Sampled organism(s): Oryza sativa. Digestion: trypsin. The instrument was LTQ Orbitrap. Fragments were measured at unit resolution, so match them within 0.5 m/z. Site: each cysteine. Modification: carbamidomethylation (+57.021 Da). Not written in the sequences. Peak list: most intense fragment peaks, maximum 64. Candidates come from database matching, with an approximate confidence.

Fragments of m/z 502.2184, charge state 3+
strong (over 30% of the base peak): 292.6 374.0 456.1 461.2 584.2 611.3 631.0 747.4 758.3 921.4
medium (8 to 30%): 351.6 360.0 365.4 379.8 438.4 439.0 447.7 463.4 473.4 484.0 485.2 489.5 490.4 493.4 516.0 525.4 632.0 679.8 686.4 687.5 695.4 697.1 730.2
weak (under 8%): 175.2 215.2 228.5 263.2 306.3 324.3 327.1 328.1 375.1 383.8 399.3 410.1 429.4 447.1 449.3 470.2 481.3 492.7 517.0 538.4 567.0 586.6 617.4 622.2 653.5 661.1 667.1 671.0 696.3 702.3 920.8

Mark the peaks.
y(4) at 611.3 | y(5) at 758.3 | y(5)^2+ at 379.8 | y(6) at 921.4 | y(6)^2+ at 461.2 | y(7)^2+ at 525.4 | b(3) at 399.3 | b(4) at 456.1 | b(5) at 584.2 | b(5)^2+ at 292.6 | b(6) at 747.4 | b(6)^2+ at 374.0 | b(7)^2+ at 447.7 | b(10)^2+ at 679.8

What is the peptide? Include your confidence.
HCTGQYFDYWK
How sure: almost certain
Close rivals: nothing close

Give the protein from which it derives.
Complex III subunit VI (OsJ_07056, A3A7S1), residues 145 to 155 (shared; other genes: 1).

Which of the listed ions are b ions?
b3, b4, b5, b6, b7 and b10.

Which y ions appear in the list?
y4, y5, y6 and y7.